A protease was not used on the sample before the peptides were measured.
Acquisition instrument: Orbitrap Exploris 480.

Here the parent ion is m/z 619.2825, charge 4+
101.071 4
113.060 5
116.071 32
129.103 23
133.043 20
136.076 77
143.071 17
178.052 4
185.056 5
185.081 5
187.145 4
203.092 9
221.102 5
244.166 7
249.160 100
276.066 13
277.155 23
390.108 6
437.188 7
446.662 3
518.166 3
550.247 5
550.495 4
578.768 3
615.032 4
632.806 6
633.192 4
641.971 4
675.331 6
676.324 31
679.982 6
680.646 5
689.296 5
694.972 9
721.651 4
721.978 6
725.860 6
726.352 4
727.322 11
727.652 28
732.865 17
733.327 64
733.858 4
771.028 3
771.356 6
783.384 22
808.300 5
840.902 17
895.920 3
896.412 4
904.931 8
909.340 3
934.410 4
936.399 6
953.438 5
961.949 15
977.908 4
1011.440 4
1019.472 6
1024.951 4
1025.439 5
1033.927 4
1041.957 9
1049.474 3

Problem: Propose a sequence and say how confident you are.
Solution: YIC(+57.02)DNQDTISSKLKEC(+57.02)C(+57.02)DKP
Confidence in the match: very strong, 99%

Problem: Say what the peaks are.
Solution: 116.071 [y1 +P]; 244.166 [y2 +K]; 808.300 [y6]; 936.399 [y7 +K]; 1049.474 [y8 +L]; 632.806 [y10^2+ +SK]; 676.324 [y11^2+ +S]; 732.865 [y12^2+ +I]; 783.384 [y13^2+ +T]; 840.902 [y14^2+ +D]; 904.931 [y15^2+ +Q]; 961.949 [y16^2+ +N]; 1019.472 [y17^2+ +D]; 679.982 [y17^3+]; 733.327 [y18^3+ +C(+57.02)]; 550.247 [y18^4+]; 771.028 [y19^3+ +I]; 277.155 [b2 +YI]; 437.188 [b3 +C(+57.02)]; 909.340 [b7]; 895.920 [y15-H2O^2+]; 896.412 [y15-NH3^2+]; 953.438 [y16-NH3^2+]; 249.160 [a2]; 615.032 [p-NH3^4+]; 276.066 [internal C(+57.02)D]; 390.108 [internal C(+57.02)DN]; 518.166 [internal C(+57.02)DNQ]; 101.071 [imm Q]; 133.043 [imm C(cam)]; 136.076 [imm Y]; 550.495 [y18^4+ iso1]